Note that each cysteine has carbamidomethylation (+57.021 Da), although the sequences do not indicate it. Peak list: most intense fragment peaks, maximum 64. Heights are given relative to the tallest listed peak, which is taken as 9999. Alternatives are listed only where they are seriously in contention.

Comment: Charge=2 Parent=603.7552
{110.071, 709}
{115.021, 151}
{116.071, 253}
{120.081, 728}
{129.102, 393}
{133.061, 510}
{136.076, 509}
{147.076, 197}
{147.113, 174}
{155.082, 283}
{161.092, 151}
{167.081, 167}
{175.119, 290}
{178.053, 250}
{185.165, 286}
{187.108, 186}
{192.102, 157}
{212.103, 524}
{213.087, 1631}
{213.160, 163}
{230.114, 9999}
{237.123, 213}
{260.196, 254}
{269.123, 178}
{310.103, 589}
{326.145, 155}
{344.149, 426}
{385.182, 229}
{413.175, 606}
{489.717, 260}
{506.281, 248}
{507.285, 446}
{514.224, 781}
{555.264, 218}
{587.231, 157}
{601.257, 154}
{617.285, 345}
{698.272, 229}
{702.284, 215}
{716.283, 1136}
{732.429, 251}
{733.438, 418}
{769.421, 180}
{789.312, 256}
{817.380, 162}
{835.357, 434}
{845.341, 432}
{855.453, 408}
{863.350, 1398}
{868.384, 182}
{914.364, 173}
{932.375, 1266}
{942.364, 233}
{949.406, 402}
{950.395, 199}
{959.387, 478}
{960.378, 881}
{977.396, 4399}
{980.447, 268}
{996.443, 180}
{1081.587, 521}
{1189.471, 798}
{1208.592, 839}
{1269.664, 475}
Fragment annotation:
m/z 133.061: y1 +N
m/z 230.114: y2 +P
m/z 413.175: b4
m/z 514.224: b5 +T
m/z 601.257: b6 +S
m/z 716.283: b7 +D
m/z 863.350: b8 +F
m/z 977.396: b9 +N
m/z 212.103: y2-H2O
m/z 213.087: y2-NH3
m/z 326.145: y3-H2O
m/z 914.364: y8-NH3
m/z 698.272: b7-H2O
m/z 845.341: b8-H2O
m/z 959.387: b9-H2O
m/z 960.378: b9-NH3
m/z 161.092: a2
m/z 385.182: a4
m/z 835.357: a8
m/z 110.071: H immonium
m/z 120.081: F immonium
Candidate: STSHTSDFNPN [99%]
Modified residues: none | Matched intensity: 65% | Bond coverage: 7 of 10 | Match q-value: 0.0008 | Protein: Ataxin-2 (ATXN2, Q99700) | Residues the ladder does not order: S1-H4

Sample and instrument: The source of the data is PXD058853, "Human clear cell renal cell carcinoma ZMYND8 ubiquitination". Taxon: Homo sapiens. Protein cleavage by trypsin. Acquisition instrument: LTQ Orbitrap Elite. The software merged each recognised isotope cluster into one peak at charge 1.